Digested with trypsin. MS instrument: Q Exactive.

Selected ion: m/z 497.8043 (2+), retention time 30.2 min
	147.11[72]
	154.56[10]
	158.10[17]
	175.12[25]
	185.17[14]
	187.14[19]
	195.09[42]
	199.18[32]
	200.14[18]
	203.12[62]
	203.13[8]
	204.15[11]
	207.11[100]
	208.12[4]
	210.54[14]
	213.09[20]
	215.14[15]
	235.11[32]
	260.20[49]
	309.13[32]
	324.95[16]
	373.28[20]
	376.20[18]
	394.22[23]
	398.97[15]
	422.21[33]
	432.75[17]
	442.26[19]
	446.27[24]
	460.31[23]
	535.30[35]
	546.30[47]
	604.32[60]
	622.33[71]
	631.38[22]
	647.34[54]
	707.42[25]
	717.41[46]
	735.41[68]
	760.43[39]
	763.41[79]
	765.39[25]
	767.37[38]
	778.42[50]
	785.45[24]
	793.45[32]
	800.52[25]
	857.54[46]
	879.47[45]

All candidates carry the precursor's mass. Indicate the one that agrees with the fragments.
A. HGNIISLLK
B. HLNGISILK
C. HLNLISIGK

A, sequence HGNIISLLK. Ion types: b and y; matched: 12 for A, 9 for B and 2 for C.

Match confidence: confident
Matched peaks:
* 147.11 = y1
* 195.09 = b2
* 260.20 = y2
* 309.13 = b3
* 373.28 = y3
* 394.22 = a4
* 422.21 = b4
* 460.31 = y4
* 535.30 = b5
* 604.32 = b6-H2O
* 622.33 = b6
* 717.41 = b7-H2O
* 735.41 = b7
* 800.52 = y7
* 857.54 = y8